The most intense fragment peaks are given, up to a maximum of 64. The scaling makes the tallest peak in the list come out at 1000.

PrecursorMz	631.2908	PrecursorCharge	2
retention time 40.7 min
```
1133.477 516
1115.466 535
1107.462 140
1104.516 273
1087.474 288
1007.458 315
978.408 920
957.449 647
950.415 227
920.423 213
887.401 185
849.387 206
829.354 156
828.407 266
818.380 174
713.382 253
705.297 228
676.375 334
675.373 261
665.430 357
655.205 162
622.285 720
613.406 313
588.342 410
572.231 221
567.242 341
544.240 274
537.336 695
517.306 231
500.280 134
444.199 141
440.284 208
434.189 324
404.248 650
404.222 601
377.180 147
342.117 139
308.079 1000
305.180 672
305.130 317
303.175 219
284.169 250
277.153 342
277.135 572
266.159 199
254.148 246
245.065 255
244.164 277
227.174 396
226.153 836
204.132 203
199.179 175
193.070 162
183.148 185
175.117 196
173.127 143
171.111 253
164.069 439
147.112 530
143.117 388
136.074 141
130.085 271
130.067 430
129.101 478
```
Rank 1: [Delta:H(2)C(2)]-MFEDRLC[Carbamidomethyl]HK
Confidence: medium, 80%
Interpreted peaks:
147.112  y1
284.169  y2
444.199  y3
713.382  y5
828.407  y6
957.449  y7
1104.516  y8
305.130  b2
705.297  b5
818.380  b6
978.408  b7
1115.466  b8
129.101  y1-18
130.085  y1-17
266.159  y2-18
130.067  a1
277.135  a2
950.415  a7
1087.474  a8
622.285  prec-18^2

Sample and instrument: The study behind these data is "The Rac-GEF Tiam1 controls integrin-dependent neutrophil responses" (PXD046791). Sampled organism(s): Mus musculus. Conditions of this sample: material: neutrophils; treatment: fMLP; bait GST-Rac1-G15A; extract: GST-Rac1-G15A pull-down, high-pH reversed-phase fractions. Proteins were digested with trypsin. These are HCD spectra acquired on Orbitrap Fusion Lumos.